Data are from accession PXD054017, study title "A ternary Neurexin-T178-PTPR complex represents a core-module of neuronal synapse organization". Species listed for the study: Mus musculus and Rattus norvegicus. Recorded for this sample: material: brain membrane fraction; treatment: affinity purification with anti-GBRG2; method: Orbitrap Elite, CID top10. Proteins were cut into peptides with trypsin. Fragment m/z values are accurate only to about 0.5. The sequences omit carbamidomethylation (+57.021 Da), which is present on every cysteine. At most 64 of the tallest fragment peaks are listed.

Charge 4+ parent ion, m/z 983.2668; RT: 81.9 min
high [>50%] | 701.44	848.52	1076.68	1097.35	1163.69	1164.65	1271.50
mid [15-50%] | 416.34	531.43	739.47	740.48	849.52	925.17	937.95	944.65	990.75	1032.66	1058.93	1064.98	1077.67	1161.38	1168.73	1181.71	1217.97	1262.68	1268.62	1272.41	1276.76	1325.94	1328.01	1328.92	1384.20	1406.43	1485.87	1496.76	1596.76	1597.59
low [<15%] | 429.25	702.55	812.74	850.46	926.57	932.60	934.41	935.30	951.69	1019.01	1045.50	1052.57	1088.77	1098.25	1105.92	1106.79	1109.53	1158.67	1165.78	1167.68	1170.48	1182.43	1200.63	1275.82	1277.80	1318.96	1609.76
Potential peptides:
  KPLESALPSEDLTDLKELTEESDLLSDIFGLDLKR (very strong)
PTMs: none
Explained intensity: 68%
Bond coverage: 19 of 34
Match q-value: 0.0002
Order taken from the database: K1-L7, P8-E10, T13-D14, T19-E20, S22-D23, D27-I28, G30-L31, L33-R35
Peak annotations: [(416.34, "y(3)"), (531.43, "y(4)"), (701.44, "y(6)"), (848.52, "y(7)"), (1076.68, "y(9)"), (1163.69, "y(10)"), (1276.76, "y(11)"), (1097.35, "y(19)++"), (1217.97, "y(21)++"), (1325.94, "y(23)++"), (1596.76, "y(28)++"), (1064.98, "y(28)+++"), (739.47, "b(7)"), (1052.57, "b(10)"), (1167.68, "b(11)"), (1496.76, "b(14)"), (1609.76, "b(15)"), (934.41, "b(17)++"), (990.75, "b(18)++"), (1105.92, "b(20)++"), (1170.48, "b(21)++"), (1271.50, "b(23)++"), (1328.01, "b(24)++"), (1384.20, "b(25)++"), (925.17, "b(17)-H2O++"), (1161.38, "y(20)++ or b(21)-H2O++"), (702.55, "y(6) isotope"), (740.48, "b(7) isotope"), (849.52, "y(7) isotope"), (1077.67, "y(9) isotope"), (1164.65, "y(10) isotope"), (1277.80, "y(11) isotope")]